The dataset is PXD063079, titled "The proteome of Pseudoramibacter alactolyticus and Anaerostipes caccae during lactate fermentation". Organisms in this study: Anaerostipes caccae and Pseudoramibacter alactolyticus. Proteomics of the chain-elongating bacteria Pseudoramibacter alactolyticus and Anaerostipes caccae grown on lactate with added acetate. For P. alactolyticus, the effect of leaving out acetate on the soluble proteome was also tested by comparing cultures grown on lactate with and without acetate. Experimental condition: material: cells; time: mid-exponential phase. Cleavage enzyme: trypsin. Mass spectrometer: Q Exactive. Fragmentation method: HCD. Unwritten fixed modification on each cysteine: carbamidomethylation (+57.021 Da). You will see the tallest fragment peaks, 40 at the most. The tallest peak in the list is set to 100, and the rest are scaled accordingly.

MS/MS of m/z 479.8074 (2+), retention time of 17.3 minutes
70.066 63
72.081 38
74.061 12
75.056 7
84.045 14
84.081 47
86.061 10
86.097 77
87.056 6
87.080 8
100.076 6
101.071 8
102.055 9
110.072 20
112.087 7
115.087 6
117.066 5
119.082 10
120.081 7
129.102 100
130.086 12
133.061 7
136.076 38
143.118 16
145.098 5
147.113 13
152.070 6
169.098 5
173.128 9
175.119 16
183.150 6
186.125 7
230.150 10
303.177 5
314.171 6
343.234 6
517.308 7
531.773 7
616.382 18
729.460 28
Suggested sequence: TKLVTIQR
ID confidence: 0.99
PTMs: none; Calculated monoisotopic mass: 957.5971 Da; Error: +3.3 ppm; Matched intensity: 43%; Bonds covered: 5 of 7; Protein: Aluminum resistance protein (ANACAC_00320, B0M9U7); Location: 171-178; Neutral mass: 957.600 Da
Matched peaks:
72.081: V immonium
74.061: a1+
84.045: Q-NH3 immonium
84.081: K-NH3 immonium
86.097: L/I immonium
101.071: Q immonium
112.087: R-NH3 immonium
175.119: y1+
230.150: b2+
303.177: y2+
343.234: b3+
517.308: y4+
616.382: y5+
729.460: y6+